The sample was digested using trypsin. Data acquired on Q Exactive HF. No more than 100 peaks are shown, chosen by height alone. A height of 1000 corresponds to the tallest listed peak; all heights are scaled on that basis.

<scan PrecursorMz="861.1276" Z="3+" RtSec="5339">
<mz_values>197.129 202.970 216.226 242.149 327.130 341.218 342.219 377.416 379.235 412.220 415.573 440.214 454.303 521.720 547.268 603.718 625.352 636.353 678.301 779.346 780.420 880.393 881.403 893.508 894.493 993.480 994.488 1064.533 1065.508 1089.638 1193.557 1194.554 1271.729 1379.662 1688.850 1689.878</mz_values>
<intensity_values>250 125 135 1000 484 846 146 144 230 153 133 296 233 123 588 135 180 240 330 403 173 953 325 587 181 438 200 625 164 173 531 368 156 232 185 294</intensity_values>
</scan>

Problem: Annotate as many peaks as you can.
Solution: int(PV) (197.129); b2 (242.149); int(PDN) (327.130); b3 (341.218); b3 iso1 (342.219); int(LPDN) (440.214); b4 (454.303); y4 (547.268); int(PVLSVE) (625.352); y5 (678.301); y6 (779.346); b7 (780.420); y7 (880.393); y7 iso1 (881.403); b8 (893.508); y8 (993.480); y8 iso1 (994.488); y9 (1064.533); b10 (1089.638); y10 (1193.557); y10 iso1 (1194.554); b12-H2O (1271.729); y12 (1379.662); y15 (1688.850)

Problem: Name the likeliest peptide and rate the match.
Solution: LQVLPDNIPVLSVEALTTMGWER
Match probability: 0.99

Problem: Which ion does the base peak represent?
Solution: m/z 242.149 represents b2, namely the first 2 residues (LQ), charge 1+.

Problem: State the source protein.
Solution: Transketolase (ASPBRDRAFT_194499, A0A1L9UPI5), residues 603 to 625.